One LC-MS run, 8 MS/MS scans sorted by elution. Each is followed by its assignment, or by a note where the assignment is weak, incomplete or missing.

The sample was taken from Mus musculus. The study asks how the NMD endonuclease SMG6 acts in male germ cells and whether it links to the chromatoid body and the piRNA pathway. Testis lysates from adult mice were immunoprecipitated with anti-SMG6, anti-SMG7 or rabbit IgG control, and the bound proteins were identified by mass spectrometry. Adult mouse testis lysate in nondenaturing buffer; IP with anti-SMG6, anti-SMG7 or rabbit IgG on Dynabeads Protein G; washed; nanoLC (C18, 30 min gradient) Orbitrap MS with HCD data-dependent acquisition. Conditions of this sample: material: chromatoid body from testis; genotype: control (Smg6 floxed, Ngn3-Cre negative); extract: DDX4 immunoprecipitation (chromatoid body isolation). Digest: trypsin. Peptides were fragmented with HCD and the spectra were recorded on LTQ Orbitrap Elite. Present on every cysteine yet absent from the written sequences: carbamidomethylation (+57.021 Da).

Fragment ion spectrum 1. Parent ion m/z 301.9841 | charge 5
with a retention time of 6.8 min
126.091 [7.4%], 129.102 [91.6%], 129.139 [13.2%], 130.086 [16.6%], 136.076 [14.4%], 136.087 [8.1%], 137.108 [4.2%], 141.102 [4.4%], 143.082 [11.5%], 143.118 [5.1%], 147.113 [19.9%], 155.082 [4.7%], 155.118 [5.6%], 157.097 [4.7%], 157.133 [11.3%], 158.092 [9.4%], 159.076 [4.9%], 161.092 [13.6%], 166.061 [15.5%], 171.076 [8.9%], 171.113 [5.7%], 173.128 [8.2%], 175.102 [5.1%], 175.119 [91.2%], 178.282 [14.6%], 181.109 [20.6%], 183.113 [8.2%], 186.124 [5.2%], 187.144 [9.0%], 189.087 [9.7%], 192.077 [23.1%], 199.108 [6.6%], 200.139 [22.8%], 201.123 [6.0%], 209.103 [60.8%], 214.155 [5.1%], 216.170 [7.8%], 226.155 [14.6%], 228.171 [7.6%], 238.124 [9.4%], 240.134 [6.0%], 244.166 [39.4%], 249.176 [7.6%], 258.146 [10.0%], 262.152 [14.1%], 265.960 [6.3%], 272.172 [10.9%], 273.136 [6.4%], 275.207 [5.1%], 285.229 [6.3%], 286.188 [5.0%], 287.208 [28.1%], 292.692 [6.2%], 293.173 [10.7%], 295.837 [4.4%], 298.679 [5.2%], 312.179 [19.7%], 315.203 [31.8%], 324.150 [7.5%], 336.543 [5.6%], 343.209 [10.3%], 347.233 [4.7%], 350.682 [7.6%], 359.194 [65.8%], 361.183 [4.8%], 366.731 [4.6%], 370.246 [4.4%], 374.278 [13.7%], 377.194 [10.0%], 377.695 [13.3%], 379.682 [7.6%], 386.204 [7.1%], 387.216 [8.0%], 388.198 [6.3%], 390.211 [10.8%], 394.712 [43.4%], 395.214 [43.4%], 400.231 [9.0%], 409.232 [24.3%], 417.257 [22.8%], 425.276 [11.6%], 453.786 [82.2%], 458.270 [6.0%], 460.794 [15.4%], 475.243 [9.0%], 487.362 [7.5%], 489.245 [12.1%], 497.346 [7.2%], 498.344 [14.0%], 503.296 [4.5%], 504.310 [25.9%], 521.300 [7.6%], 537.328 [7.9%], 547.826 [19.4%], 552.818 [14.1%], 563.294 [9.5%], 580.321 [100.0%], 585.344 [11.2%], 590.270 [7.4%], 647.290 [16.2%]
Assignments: 175.12 y1, 272.17 y2, 129.10 b2^2, 186.12 b3^2, 158.09 y1-NH3
Candidate peptides:
1. KKNPAPTIDIRPR: medium
Precursor neutral mass: 1504.884 Da

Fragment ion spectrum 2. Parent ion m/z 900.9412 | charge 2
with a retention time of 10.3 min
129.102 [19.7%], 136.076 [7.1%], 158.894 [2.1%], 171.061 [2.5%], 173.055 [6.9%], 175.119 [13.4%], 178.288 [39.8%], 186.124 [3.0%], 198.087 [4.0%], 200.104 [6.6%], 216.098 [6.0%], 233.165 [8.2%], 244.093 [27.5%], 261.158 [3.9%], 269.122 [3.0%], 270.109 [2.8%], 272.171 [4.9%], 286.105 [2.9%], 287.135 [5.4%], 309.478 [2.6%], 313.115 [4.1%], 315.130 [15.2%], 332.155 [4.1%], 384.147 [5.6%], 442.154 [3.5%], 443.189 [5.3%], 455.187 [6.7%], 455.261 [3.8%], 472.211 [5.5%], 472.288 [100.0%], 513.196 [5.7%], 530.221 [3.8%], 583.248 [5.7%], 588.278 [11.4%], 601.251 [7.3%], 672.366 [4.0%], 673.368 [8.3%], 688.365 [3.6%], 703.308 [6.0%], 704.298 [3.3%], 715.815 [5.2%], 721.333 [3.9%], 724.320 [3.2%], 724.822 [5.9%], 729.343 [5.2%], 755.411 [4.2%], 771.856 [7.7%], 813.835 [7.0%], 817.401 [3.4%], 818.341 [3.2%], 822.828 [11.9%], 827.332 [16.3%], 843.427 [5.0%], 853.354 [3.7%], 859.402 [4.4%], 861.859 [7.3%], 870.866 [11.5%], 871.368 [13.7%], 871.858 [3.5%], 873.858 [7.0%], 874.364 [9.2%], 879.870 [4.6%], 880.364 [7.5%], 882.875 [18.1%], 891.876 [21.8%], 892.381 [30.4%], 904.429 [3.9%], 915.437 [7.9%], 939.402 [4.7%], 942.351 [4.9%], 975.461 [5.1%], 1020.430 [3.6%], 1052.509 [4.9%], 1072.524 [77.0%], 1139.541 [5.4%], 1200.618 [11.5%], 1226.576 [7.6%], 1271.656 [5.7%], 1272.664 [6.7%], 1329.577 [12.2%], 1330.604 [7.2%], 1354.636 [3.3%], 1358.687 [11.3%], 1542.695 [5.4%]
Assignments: 175.12 y1, 472.29 y4, 688.37 y6, 817.40 y7, 904.43 y8, 975.46 y9, 1072.52 y10, 1200.62 y11, 1271.66 y12, 1358.69 y13, 843.43 y17^2, 173.06 b2, 244.09 b3, 315.13 b4, 443.19 b5, 530.22 b6, 601.25 b7, 729.34 b8, 1329.58 b14, 455.26 y4-NH3, 513.20 b6-NH3, 583.25 b7-H2O, 216.10 a3, 287.14 a4, 200.10 int(AQ), 1272.66 y12 13C
Candidate peptides:
1. DGAAQSAKPASETDPLSR: high
Modifications: none
Theoretical neutral mass: 1799.8650 Da
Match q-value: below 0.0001
Taxon: Mus musculus
Precursor neutral mass: 1799.868 Da
Probable second peptide in the scan: FITSQSSHCLQNQPR/2 at m/z 901.93, with 261.16 b2, 272.17 y2, 755.41 y6, 1052.51 y8, 1139.54 y9, 1542.70 y13

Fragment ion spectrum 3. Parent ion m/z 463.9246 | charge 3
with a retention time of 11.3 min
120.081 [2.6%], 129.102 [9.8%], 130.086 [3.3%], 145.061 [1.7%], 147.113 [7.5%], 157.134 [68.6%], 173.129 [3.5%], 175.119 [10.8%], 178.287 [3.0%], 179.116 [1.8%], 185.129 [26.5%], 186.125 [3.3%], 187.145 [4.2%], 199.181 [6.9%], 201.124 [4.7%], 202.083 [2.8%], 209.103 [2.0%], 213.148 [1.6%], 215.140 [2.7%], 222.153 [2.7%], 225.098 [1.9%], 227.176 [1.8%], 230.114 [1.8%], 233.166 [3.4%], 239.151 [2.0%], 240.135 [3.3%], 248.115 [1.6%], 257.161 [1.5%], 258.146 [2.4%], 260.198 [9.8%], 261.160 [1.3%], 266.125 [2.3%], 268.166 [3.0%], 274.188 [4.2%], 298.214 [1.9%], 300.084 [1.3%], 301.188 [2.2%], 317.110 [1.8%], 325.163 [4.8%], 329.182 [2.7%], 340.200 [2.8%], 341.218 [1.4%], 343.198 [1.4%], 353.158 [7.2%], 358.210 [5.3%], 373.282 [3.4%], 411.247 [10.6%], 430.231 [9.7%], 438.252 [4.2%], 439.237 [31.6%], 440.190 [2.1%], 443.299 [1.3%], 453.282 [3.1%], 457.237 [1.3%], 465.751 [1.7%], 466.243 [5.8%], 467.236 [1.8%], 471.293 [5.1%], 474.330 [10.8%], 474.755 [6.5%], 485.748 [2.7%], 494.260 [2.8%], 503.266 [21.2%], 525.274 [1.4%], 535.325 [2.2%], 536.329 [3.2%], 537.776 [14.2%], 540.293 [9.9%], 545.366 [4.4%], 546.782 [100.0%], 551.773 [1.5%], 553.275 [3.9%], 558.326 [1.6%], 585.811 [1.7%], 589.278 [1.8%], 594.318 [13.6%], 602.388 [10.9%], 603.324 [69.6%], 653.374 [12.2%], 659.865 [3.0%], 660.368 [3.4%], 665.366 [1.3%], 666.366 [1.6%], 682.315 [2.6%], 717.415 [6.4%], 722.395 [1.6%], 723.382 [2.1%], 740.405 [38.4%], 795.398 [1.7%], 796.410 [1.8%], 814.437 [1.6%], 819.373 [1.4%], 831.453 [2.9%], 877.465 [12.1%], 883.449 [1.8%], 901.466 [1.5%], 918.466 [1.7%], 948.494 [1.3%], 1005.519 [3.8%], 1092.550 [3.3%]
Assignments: 175.12 y1, 274.19 y2, 411.25 y3, 540.29 y4, 653.37 y5, 740.41 y6, 877.47 y7, 439.24 y7^2, 948.49 y8, 474.76 y8^2, 1005.52 y9, 503.27 y9^2, 1092.55 y10, 546.78 y10^2, 603.32 y11^2, 659.87 y12^2, 185.13 b2, 298.21 b3, 257.16 y2-NH3, 722.40 y6-H2O, 723.38 y6-NH3, 430.23 y7-H2O^2, 465.75 y8-H2O^2, 466.24 y8-NH3^2, 494.26 y9-H2O^2, 537.78 y10-H2O^2, 594.32 y11-H2O^2, 157.13 a2, 145.06 int(SG), 173.13 int(IS-CO), 199.18 int(LI-CO), 201.12 int(IS), 209.10 int(AH), 225.10 int(HS), 227.18 int(LI), 240.14 int(ISG-H2O), 258.15 int(ISG), 266.13 int(GAH), 329.18 int(ISGA), 353.16 int(SGAH), 660.37 y12^2 13C
Candidate peptides:
1. ALISGAHSLEHVR: high
Modifications: none
Theoretical neutral mass: 1388.7524 Da
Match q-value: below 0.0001
Taxon: Mus musculus
Precursor neutral mass: 1388.752 Da

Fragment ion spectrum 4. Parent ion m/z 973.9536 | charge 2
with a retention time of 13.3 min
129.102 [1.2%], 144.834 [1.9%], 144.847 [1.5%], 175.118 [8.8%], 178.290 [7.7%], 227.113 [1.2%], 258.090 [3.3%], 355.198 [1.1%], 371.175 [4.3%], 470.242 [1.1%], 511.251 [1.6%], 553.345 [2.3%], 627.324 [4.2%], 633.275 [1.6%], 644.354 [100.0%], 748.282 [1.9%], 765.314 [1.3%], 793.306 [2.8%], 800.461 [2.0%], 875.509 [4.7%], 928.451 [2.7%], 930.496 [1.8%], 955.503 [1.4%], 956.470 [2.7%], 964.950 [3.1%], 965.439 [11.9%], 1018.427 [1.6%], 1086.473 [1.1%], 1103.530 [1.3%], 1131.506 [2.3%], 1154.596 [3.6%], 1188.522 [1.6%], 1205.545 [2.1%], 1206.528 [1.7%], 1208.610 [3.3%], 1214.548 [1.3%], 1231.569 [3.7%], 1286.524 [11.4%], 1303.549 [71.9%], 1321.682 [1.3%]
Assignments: 175.12 y1, 644.35 y5, 1154.60 y10, 633.28 b5, 793.31 b6, 1131.51 b9, 1188.52 b10, 1303.55 b11, 627.32 y5-NH3, 227.11 b2-NH3, 1286.52 b11-NH3, 765.31 a6, 964.95 prec-H2O^2, 965.44 prec-NH3^2, 258.09 int(CP), 371.18 int(PCI), 470.24 int(PCIV), 511.25 int(PQIGD)
Candidate peptides:
1. RSCTQCPQIGDPCIVR: fairly high
Modifications: only the fixed ones
Theoretical neutral mass: 1945.8921 Da
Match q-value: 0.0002
Taxon: Mus musculus
Precursor neutral mass: 1945.893 Da

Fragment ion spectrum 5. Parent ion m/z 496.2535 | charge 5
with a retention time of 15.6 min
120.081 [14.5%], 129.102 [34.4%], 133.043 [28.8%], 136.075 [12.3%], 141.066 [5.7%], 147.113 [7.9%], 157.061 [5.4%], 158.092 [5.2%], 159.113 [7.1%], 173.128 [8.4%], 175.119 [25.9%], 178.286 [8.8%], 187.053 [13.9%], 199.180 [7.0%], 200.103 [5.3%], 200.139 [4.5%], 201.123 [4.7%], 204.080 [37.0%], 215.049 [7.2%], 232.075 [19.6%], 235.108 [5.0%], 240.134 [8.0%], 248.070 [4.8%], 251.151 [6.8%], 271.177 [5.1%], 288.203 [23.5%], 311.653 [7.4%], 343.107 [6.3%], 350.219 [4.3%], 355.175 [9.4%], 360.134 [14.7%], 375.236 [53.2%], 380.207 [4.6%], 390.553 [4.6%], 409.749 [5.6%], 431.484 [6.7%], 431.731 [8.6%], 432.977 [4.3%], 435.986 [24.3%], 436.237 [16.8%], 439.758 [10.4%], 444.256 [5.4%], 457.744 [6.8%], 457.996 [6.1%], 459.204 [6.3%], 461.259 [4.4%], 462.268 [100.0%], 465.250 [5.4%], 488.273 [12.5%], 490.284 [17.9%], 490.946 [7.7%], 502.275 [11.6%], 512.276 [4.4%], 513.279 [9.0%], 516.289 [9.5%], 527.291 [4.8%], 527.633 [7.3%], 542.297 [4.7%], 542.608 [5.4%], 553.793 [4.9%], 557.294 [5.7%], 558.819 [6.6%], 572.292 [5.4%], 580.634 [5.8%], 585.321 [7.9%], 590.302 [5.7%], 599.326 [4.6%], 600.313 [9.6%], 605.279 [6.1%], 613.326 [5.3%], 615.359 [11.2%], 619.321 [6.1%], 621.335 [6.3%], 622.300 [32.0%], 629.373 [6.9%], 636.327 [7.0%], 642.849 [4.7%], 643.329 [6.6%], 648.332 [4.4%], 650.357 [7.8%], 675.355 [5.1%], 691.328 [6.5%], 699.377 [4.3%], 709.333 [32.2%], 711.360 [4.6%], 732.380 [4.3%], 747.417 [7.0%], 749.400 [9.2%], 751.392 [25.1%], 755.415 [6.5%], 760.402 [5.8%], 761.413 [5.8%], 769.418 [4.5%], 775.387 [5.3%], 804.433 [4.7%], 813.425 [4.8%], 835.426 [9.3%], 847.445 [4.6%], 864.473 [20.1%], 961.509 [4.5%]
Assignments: 175.12 y1, 288.20 y2, 375.24 y3, 462.27 y4, 622.30 y5, 311.65 y5^2, 749.40 y19^3, 232.08 b2, 360.13 b3, 459.20 b4, 572.29 b5, 355.18 b6^2, 835.43 b14^2, 557.29 b14^3, 619.32 b16^3, 158.09 y1-NH3, 271.18 y2-NH3, 444.26 y4-H2O, 605.28 y5-NH3, 343.11 b3-NH3, 691.33 b6-H2O, 133.04 a1, 204.08 a2, 173.13 int(SL-CO), 200.10 int(AQ), 201.12 int(SL), 248.07 int(SC), 251.15 int(LH), 350.22 int(VLH), 465.25 int(LHVD), 136.08 Y immonium
Candidate peptides:
1. CAQVLHVDYGRKELVSCSSLR: high
Modifications: only the fixed ones
Theoretical neutral mass: 2476.2315 Da
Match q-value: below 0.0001
Taxon: Mus musculus
Precursor neutral mass: 2476.231 Da

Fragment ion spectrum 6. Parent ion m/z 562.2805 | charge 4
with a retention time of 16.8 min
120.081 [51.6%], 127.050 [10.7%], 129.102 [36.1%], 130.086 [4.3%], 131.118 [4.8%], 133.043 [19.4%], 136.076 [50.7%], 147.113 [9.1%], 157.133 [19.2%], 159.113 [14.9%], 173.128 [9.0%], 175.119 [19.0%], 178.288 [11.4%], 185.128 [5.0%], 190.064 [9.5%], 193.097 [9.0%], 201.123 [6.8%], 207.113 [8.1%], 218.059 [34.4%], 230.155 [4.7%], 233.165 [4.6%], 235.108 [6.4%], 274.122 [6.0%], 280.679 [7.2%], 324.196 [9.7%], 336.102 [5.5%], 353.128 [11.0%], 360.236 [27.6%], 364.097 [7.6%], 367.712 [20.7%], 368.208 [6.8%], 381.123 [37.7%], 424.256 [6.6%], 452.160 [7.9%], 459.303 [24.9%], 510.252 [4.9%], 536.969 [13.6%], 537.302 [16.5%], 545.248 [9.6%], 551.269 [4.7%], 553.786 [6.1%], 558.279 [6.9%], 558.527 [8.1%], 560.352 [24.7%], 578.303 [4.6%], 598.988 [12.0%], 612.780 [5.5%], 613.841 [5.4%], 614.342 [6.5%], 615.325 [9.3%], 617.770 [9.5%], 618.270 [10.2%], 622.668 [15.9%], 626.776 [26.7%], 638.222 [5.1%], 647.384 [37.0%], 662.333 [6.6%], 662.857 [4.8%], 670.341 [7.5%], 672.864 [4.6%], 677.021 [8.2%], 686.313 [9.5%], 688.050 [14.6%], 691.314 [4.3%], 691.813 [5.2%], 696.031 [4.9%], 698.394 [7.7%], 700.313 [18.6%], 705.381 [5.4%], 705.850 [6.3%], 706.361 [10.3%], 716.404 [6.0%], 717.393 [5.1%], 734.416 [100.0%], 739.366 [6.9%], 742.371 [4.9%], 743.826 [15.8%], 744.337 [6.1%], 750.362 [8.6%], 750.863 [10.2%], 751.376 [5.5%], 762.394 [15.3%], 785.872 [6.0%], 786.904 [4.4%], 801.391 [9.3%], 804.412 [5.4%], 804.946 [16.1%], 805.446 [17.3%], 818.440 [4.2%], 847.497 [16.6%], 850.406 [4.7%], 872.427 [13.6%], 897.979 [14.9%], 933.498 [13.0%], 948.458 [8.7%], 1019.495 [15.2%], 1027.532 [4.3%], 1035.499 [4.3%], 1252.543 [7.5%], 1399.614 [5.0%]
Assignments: 175.12 y1, 360.24 y3, 459.30 y4, 230.16 y4^2, 560.35 y5, 280.68 y5^2, 647.38 y6, 324.20 y6^2, 734.42 y7, 367.71 y7^2, 847.50 y8, 424.26 y8^2, 804.95 y14^2, 536.97 y14^3, 897.98 y16^2, 598.99 y16^3, 933.50 y17^2, 622.67 y17^3, 677.02 y18^3, 696.03 y19^3, 218.06 b2, 381.12 b3, 452.16 b4, 638.22 b6, 545.25 b10^2, 1252.54 b11, 626.78 b11^2, 1399.61 b12, 700.31 b12^2, 716.40 y7-H2O, 717.39 y7-NH3, 617.77 b11-H2O^2, 133.04 a1, 190.06 a2, 353.13 a3, 173.13 int(IS-CO), 201.12 int(IS), 207.11 int(YA-CO), 235.11 int(YA), 615.33 int(PRPTY), 762.39 int(PRPTYF), 120.08 F immonium, 136.08 Y immonium, 537.30 y14^3 13C, 618.27 b11-H2O^2 13C, 805.45 y14^2 13C
Candidate peptides:
1. CGYAGEPRPTYFISSTVGKR: high
Modifications: only the fixed ones
Theoretical neutral mass: 2245.0950 Da
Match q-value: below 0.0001
Taxon: Mus musculus
Precursor neutral mass: 2245.093 Da

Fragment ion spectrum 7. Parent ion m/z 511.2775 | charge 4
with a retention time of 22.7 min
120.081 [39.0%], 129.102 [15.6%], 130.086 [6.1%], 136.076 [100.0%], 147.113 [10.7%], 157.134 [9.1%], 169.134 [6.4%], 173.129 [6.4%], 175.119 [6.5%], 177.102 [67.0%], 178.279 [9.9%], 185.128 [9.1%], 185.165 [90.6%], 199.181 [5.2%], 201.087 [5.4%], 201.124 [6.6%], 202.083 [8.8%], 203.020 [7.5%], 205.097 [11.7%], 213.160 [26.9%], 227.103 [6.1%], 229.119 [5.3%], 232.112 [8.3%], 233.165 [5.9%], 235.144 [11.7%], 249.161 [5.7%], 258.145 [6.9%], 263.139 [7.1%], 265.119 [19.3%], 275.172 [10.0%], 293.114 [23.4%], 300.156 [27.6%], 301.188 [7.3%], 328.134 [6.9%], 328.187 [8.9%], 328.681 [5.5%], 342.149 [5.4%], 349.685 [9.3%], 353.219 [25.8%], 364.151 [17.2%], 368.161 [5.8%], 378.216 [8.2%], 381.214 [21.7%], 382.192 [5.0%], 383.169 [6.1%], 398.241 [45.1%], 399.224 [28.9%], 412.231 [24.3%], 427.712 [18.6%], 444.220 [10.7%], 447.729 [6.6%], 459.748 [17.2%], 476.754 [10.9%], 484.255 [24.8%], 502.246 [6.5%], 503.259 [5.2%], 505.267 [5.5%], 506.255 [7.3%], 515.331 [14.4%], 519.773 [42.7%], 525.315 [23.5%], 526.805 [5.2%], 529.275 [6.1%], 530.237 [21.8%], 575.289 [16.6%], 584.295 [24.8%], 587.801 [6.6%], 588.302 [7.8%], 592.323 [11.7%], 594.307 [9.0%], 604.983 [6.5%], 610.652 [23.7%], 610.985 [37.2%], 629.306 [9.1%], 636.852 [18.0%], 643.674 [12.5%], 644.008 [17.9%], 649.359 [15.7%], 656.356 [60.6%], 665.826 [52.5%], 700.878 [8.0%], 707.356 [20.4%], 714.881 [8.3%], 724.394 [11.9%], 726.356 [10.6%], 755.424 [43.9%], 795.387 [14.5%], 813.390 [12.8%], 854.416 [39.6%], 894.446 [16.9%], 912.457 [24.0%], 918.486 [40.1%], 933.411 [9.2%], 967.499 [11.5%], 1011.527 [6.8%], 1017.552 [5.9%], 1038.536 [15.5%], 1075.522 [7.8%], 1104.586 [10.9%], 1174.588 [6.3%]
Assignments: 147.11 y1, 275.17 y2, 412.23 y3, 525.32 y4, 656.36 y5, 328.68 y5^2, 755.42 y6, 378.22 y6^2, 918.49 y7, 459.75 y7^2, 1017.55 y8, 1104.59 y9, 724.39 y12^2, 610.65 y16^3, 643.67 y17^3, 213.16 b2, 129.10 y1-H2O, 130.09 y1-NH3, 258.15 y2-NH3, 185.17 a2, 382.19 int(MLH), 383.17 int(GSTH), 120.08 F immonium, 136.08 Y immonium, 610.99 y16^3 13C, 644.01 y17^3 13C
Candidate peptides:
1. IVGSTHFPVSVYVMLHQK: high
Modifications: none
Theoretical neutral mass: 2041.0819 Da
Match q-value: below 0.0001
Taxon: Mus musculus
Precursor neutral mass: 2041.081 Da
Probable second peptide in the scan: GFYEALFDGHPPGK/3 at m/z 512.25, with 205.10 b2, 301.19 y3, 368.16 b3, 398.24 y4, 592.32 y6, 854.42 y8, 967.50 y9, 1038.54 y10

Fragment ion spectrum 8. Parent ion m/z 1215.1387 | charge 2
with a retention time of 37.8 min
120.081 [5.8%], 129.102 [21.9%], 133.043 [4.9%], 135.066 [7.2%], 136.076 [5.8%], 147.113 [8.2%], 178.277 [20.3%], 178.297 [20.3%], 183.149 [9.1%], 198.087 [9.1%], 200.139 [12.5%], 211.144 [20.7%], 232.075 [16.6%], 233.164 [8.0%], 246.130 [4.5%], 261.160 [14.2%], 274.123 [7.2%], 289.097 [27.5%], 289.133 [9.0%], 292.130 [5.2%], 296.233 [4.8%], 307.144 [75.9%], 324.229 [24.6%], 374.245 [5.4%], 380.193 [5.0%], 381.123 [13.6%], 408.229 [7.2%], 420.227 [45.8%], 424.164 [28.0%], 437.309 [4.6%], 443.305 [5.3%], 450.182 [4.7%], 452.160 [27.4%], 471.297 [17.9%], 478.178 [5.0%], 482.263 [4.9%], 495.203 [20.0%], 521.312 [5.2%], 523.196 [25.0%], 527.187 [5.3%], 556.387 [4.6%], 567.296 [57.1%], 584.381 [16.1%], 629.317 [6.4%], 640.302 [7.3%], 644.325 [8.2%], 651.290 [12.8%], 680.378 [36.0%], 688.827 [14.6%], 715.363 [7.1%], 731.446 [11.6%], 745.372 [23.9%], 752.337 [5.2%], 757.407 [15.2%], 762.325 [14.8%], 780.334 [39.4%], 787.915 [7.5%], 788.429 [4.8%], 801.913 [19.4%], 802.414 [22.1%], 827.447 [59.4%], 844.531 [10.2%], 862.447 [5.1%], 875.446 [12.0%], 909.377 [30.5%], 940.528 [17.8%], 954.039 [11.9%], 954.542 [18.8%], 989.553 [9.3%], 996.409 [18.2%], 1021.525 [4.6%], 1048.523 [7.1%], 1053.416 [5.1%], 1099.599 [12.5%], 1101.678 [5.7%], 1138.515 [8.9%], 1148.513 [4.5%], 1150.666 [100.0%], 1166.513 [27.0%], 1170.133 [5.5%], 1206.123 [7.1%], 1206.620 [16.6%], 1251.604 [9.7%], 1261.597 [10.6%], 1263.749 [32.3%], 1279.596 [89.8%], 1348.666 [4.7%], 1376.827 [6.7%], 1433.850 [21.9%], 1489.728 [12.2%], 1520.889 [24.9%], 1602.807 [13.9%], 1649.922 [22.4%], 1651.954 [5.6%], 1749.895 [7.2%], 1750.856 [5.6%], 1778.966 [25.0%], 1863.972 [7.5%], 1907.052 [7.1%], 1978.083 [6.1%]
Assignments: 147.11 y1, 307.14 y2, 420.23 y3, 567.30 y4, 680.38 y5, 827.45 y6, 940.53 y7, 1150.67 y9, 1263.75 y10, 1376.83 y11, 1433.85 y12, 1520.89 y13, 1649.92 y14, 1778.97 y15, 1907.05 y16, 954.04 y16^2, 1978.08 y17, 989.55 y17^2, 1099.60 y19^2, 232.08 b2, 289.10 b3, 452.16 b4, 523.20 b5, 651.29 b6, 780.33 b7, 909.38 b8, 996.41 b9, 1166.51 b11, 1279.60 b12, 640.30 b12^2, 688.83 b13^2, 1489.73 b14, 745.37 b14^2, 1602.81 b15, 801.91 b15^2, 1749.90 b16, 875.45 b16^2, 129.10 y1-H2O, 289.13 y2-H2O, 762.33 b7-H2O, 1148.51 b11-H2O, 1261.60 b12-H2O, 424.16 a4, 495.20 a5, 752.34 a7, 1138.52 a11, 1251.60 a12, 1206.12 prec-H2O^2, 1206.62 prec-NH3^2, 183.15 int(LP-CO), 200.14 int(AK), 211.14 int(LP), 233.16 int(IF-CO), 261.16 int(IF), 274.12 int(LC), 292.13 int(GYA), 324.23 int(LLP), 374.25 int(LIF), 381.12 int(CGY), 408.23 int(FLF), 437.31 int(LLPL), 471.30 int(PLIF), 521.31 int(IFLF), 584.38 int(PLIFL), 731.45 int(PLIFLF), 120.08 F immonium, 133.04 C(cam) immonium, 136.08 Y immonium, 802.41 b15^2 13C, 954.54 y16^2 13C
Candidate peptides:
1. ACGYAKEESGLLPLIFLFLCK: high
Modifications: only the fixed ones
Theoretical neutral mass: 2428.2535 Da
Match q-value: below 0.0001
Taxon: Mus musculus
Precursor neutral mass: 2428.263 Da